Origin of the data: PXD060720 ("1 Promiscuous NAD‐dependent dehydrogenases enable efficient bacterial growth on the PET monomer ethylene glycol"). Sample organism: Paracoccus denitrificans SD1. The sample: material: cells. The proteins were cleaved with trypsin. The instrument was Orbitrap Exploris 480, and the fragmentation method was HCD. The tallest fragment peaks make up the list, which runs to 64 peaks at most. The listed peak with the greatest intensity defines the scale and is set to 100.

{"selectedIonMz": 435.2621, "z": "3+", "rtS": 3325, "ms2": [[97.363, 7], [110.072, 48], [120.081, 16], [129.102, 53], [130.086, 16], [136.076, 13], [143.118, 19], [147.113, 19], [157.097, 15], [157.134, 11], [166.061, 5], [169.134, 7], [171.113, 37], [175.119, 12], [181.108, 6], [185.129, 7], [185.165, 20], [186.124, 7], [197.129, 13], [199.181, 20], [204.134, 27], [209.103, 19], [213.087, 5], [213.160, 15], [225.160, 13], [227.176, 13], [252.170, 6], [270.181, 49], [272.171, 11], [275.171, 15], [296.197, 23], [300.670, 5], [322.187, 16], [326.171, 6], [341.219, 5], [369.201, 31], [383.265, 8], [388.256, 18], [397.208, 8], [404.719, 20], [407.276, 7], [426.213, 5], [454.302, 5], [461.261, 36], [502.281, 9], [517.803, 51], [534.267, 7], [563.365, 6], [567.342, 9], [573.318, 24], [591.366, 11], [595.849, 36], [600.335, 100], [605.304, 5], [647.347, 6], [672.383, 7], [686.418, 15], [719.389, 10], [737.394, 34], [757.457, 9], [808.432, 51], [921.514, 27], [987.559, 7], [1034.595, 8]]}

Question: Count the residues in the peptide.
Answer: 13 residues long.

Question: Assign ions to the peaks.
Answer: 147.113 y1+ +K; 204.134 y2+ +G; 275.171 y3+ +A; 388.256 y4+ +L; 600.335 y6+ +PD; 300.670 y6++; 737.394 y7+ +H; 369.201 y7++; 808.432 y8+ +A; 404.719 y8++; 921.514 y9+ +L; 461.261 y9++; 1034.595 y10+ +L; 517.803 y10++; 567.342 y11++ +V; 595.849 y12++ +G; 171.113 b2+ +LG; 270.181 b3+ +V; 383.265 b4+ +L; 129.102 y1-H2O+; 130.086 y1-NH3+; 186.124 y2-H2O+; 719.389 y7-H2O+; 252.170 b3-H2O+; 143.118 a2+; 157.097 GV internal; 157.134 LA-CO internal; 181.108 AH-CO internal; 185.129 LA internal; 185.165 VL-CO internal; 199.181 LL-CO internal; 209.103 AH internal; 213.087 PD internal; 213.160 VL internal; 227.176 LL internal; 322.187 LAH internal; 326.171 PDL internal; 397.208 PDLA internal; 110.072 immonium H

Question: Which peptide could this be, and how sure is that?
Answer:
1) LGVLLAHPDLAGK (0.99)

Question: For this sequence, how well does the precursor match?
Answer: Taking 435.2626 as the calculated m/z, the error equals -1.1 ppm.

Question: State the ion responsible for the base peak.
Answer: That peak, m/z 600.335, is y6+: the last 6 residues (PDLAGK), charge 1+.